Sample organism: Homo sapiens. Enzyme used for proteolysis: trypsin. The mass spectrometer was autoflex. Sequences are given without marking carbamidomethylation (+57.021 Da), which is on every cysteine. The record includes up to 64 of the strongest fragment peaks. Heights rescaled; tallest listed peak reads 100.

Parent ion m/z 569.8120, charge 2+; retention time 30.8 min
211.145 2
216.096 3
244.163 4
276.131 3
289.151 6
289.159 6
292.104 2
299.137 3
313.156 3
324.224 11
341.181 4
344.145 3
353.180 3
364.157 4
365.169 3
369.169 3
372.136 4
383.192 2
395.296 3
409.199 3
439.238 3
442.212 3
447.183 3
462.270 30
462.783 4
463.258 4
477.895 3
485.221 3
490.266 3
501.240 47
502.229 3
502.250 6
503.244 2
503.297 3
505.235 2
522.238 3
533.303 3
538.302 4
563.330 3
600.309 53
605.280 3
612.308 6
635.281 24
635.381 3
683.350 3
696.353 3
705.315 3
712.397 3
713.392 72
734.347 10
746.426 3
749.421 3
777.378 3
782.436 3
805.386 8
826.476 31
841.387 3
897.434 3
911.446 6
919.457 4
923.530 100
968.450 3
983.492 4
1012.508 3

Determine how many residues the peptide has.
10 residues long.

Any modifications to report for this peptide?
No, none to report.

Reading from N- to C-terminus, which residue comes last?
It is arginine (R).

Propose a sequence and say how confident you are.
SQPLLVPDNR, firm, 99%

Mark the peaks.
289.159 y(2)
501.240 y(4)
600.309 y(5)
713.392 y(6)
826.476 y(7)
923.530 y(8)
462.270 y(8)++
216.096 b(2)
211.145 PL internal

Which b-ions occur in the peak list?
b2.

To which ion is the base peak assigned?
The m/z 923.530 peak is y(8), meaning the last 8 residues (PLLVPDNR), charge 1+.

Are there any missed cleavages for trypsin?
None were missed.

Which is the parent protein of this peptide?
EH domain-containing protein 2 (EHD2, Q9NZN4), residues 259 to 268.